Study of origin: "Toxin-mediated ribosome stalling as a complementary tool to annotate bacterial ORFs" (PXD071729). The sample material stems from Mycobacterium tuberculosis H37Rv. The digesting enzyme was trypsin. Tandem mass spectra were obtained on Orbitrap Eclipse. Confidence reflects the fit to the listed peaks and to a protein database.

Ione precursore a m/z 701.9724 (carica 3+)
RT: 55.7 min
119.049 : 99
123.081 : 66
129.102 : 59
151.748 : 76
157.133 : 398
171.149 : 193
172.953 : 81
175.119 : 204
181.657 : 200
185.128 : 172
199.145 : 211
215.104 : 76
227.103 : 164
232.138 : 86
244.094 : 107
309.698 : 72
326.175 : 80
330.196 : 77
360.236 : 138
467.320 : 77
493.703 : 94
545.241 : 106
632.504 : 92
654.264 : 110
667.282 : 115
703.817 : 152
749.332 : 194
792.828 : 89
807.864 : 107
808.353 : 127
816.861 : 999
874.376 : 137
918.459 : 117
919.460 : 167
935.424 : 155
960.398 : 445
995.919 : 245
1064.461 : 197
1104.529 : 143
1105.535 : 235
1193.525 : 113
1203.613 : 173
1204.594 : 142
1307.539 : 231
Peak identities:
  816.861 y13++
  960.398 y16++
  157.133 a2
  995.919 y17++
  1307.539 y10
  175.119 y1
  1064.461 y8
  749.332 y6
  185.128 b2
  227.103 PE internal
  935.424 y7
  703.817 y11++
  360.236 y3
  874.376 y14++
  808.353 y13-NH3++
  654.264 y10++
  244.094 NE internal
  807.864 y13-H2O++
  232.138 y2
Interpretation: LAGDDPEVNEEWNC[Carbamidomethyl]DKGR
Certainty: 0.99
Modifications: carbamidomethylation on C14 | Share of listed intensity explained: 60% | Bond coverage: 12 of 17 | Protein: NADH-quinone oxidoreductase subunit G (nuoG, P9WIV9) | Taxon: Mycobacterium tuberculosis | Neutral mass: 2102.895 Da | Residues whose order the peaks leave open: G3-D4, P6-E7, N9-E10, N13-D15